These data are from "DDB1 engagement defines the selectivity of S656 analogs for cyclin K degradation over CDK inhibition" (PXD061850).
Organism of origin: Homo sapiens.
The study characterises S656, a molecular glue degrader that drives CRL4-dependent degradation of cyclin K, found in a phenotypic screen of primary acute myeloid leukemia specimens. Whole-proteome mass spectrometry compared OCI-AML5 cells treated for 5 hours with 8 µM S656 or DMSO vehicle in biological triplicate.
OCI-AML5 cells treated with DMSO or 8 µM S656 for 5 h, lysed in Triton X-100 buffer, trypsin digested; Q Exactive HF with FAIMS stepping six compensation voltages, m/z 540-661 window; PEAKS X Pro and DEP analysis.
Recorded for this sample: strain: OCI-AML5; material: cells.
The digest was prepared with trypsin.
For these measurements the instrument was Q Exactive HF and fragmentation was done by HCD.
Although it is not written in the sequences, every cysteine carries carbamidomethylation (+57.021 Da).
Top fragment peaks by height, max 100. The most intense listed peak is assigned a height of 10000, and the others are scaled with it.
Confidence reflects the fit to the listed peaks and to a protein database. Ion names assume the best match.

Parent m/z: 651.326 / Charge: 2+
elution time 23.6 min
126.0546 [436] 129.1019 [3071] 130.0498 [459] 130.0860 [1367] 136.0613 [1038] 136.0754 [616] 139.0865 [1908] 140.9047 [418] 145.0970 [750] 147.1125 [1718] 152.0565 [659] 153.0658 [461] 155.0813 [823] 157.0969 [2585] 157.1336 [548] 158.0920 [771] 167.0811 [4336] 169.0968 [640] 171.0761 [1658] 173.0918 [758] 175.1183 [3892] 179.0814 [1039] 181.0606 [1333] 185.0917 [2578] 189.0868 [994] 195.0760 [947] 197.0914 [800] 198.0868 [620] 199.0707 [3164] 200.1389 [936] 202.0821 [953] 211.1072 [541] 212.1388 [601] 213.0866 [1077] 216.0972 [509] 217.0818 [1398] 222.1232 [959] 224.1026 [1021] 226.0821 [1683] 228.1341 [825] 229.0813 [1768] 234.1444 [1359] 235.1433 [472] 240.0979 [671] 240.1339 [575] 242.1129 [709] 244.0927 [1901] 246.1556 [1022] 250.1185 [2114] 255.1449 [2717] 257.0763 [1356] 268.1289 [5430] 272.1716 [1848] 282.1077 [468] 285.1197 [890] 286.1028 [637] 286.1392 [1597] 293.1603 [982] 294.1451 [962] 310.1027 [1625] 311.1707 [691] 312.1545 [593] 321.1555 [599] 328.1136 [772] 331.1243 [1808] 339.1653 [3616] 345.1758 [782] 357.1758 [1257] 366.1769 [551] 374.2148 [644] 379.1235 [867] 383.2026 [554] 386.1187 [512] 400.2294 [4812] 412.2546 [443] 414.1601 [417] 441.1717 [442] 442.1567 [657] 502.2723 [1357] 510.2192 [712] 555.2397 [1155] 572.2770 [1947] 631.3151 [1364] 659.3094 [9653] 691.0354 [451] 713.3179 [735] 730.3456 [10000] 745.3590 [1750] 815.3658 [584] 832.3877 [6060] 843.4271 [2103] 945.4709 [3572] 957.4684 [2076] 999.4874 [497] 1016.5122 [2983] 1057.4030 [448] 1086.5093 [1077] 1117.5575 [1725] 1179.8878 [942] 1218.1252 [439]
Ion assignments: 175.1183 -> y1 +R | 246.1556 -> y2 +A | 374.2148 -> y3 +Q | 502.2723 -> y4 +Q | 631.3151 -> y5 +E | 745.3590 -> y6 +N | 832.3877 -> y7 +S | 945.4709 -> y8 +L | 1016.5122 -> y9 +A | 1117.5575 -> y10 +T | 185.0917 -> b2 +(+26.02)-AS | 286.1392 -> b3 +T | 357.1758 -> b4 +A | 158.0920 -> y1-NH3 | 815.3658 -> y7-NH3 | 999.4874 -> y9-NH3 | 167.0811 -> b2-H2O | 268.1289 -> b3-H2O | 339.1653 -> b4-H2O | 157.0969 -> a2 | 331.1243 -> SNE internal
Top candidate: (+26.02)-ASTALSNEQQAR
Posterior probability: 0.90
Next best: n/a
Modified residues: an acetaldehyde adduct on the N-terminus | Intensity explained: 33% | Bonds covered: 10 of 11 | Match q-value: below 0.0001 | Protein: Nucleoprotein TPR (TPR, P12270) | Position in protein: 1054-1065 | Measured neutral mass: 1300.637 Da